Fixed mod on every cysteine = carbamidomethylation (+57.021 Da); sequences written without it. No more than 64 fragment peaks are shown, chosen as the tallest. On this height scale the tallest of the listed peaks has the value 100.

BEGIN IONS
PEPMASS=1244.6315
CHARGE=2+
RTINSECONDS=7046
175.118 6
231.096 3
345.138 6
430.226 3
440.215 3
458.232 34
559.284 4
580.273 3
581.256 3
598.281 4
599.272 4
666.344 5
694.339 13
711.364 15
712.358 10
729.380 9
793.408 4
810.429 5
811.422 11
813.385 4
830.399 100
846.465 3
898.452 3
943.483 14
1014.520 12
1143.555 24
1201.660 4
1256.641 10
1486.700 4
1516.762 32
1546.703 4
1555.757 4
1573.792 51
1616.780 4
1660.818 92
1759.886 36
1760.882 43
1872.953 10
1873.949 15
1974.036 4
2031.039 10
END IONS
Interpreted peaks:
- y1 +R, 175.12
- y5, 559.28
- y8 +PSS, 830.40
- y9 +L, 943.48
- y10 +A, 1014.52
- y11 +E, 1143.56
- y12 +I, 1256.64
- y14 +PY, 1516.76
- y15 +G, 1573.79
- y16 +S, 1660.82
- y17 +V, 1759.89
- y18 +L, 1872.95
- y19 +T, 1974.04
- b2 +TE, 231.10
- b3 +N, 345.14
- b4 +L, 458.23
- b7 +GTL, 729.38
- b20, 2031.04
- y8-NH3, 813.39
- y15-H2O, 1555.76
- b4-H2O, 440.22
- b6-H2O, 598.28
- b6-NH3, 599.27
- b7-H2O, 711.36
- b7-NH3, 712.36
- b8-H2O, 810.43
- b8-NH3, 811.42
- b9-NH3, 898.45
- a4, 430.23
- y17 isotope, 1760.88
- y18 isotope, 1873.95
Best hit: TENLGTLVSGPYIEALPSSTPGER
P(correct): 99%
Calculated monoisotopic mass: 2487.2493 Da
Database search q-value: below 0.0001
From protein: Mce/MlaD domain-containing protein (PA4689, Q9HVA6)
Position in protein: 589-612
Precursor neutral mass: 2487.248 Da
Order not fixed by the main ion series: T1-E2, P11-Y12, P17-S19, P21-E23

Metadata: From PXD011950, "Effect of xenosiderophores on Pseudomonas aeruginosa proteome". The biological material was derived from Pseudomonas aeruginosa PAO1. Sample conditions: strain: PAO1; material: cell lysate; medium: iron-starvation medium. Cleaved with trypsin. Measurements were performed with Q Exactive as the instrument.